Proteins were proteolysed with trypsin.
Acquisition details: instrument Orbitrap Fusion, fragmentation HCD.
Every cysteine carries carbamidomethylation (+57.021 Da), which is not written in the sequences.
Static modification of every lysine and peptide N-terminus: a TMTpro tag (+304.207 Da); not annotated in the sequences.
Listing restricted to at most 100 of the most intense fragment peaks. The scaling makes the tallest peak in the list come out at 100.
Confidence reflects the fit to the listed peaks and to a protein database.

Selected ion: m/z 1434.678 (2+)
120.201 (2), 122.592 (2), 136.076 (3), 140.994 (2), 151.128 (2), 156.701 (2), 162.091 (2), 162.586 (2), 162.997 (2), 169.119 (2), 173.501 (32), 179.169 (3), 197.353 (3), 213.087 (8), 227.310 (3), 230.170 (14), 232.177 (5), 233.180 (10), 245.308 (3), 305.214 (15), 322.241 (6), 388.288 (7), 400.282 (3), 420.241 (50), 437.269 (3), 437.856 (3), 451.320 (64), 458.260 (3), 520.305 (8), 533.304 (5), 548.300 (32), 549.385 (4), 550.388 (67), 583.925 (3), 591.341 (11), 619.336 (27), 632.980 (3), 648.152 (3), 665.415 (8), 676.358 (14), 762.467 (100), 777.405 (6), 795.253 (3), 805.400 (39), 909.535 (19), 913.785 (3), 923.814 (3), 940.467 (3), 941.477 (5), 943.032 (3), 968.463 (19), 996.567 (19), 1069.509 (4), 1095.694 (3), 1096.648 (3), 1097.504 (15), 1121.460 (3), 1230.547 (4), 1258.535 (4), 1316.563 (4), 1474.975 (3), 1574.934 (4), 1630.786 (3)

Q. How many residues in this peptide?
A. Its length is 20 residues.

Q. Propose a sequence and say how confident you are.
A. DQAGEYECSAENDVSFPDVK - secure, 99%

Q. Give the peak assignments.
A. y_1 = 451.320 | y_2 = 550.388 | y_3 = 665.415 | y_4 = 762.467 | y_5 = 909.535 | y_6 = 996.567 | b_1 = 420.241 | b_2 = 548.300 | b_3 = 619.336 | b_4 = 676.358 | b_5 = 805.400 | b_6 = 968.463 | b_7 = 1097.504 | a_2 = 520.305 | a_3 = 591.341 | a_5 = 777.405 | a_6 = 940.467 | a_7 = 1069.509 | int. PD = 213.087 | immonium Y = 136.076 | cleaved tag = 305.214

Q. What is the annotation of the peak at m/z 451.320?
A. The ion at m/z 451.320 is y_1, corresponding to the last residue (K), charge 1+.